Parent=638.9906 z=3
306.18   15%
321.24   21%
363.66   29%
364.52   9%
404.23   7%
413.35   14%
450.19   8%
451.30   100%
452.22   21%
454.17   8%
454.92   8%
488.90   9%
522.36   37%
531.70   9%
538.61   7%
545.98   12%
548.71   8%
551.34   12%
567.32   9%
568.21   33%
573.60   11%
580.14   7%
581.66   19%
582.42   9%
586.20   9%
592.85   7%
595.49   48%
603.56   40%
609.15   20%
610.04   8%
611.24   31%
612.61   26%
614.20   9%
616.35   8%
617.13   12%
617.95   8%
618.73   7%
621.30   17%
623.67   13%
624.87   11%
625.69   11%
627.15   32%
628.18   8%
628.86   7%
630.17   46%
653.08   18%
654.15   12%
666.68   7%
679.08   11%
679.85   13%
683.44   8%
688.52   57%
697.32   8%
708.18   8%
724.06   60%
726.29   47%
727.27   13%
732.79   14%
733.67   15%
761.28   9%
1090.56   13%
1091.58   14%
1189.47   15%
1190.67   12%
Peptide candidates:
* YDGIHYLDIVDC(cam)K(tmtpro) (high, 99%)
Mods: carbamidomethylation on C12 and a TMTpro tag on K13
Calculated mass: 1913.9518 Da
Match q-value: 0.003
Precursor neutral mass: 1913.950 Da
Order not shown by the fragments: Y1-I4, Y6-I9
Peak annotations: 451.30 [y1], 595.49 [b10^2], 726.29 [y3], 568.21 [b5-H2O], 611.24 [y2], 363.66 [y3^2], 452.22 [y1 M+1], 653.08 [b11^2], 1189.47 [b10], 306.18 [y2^2], 733.67 [y9^2], 732.79 [b12^2], 413.35 [y4^2], 1090.56 [b9], 727.27 [y3 M+1], 1190.67 [b10 M+1], 545.98 [b9^2], 586.20 [b5]

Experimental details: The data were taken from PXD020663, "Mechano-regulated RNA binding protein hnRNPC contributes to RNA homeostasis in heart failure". The analysed material came from Homo sapiens. The peptides come from proteins digested with trypsin. Note that the data were acquired on Orbitrap Fusion Lumos with CID fragmentation. MS2 resolution: low (0.5 m/z tolerance).